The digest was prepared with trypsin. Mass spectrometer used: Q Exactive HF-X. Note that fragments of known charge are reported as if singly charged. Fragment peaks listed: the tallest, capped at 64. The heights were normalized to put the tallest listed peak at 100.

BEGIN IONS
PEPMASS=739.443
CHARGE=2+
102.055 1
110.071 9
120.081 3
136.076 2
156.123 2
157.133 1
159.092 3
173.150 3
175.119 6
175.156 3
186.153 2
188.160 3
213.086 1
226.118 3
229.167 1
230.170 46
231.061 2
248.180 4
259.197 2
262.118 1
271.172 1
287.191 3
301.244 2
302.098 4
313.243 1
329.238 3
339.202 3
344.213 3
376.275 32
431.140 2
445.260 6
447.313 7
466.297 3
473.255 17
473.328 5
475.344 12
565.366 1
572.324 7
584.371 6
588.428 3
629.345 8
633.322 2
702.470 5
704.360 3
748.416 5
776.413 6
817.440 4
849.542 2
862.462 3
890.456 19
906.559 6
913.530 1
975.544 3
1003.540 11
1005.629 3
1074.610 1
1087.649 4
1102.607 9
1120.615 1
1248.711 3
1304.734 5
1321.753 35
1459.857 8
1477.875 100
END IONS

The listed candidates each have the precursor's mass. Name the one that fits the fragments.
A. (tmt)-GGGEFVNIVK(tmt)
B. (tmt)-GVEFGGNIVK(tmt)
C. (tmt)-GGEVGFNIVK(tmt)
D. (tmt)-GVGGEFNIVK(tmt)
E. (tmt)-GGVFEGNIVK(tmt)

(tmt)-GGEVGFNIVK(tmt), candidate C.

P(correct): 0.99
Peak assignments:
| m/z | ion |
|---|---|
| 102.055 | Imm-E |
| 120.081 | Imm-F |
| 230.170 | intact tag |
| 259.197 | a1 |
| 287.191 | b1 |
| 344.213 | b2 |
| 376.275 | y1 |
| 445.260 | a3 |
| 473.255 | b3 |
| 475.344 | y2 |
| 572.324 | b4 |
| 588.428 | y3 |
| 629.345 | b5 |
| 702.470 | y4 |
| 748.416 | a6 |
| 776.413 | b6 |
| 849.542 | y5 |
| 862.462 | a7 |
| 890.456 | b7 |
| 906.559 | y6 |
| 975.544 | a8 |
| 1003.540 | b8 |
| 1005.629 | y7 |
| 1074.610 | a9 |
| 1102.607 | b9 |
| 1477.875 | precursor |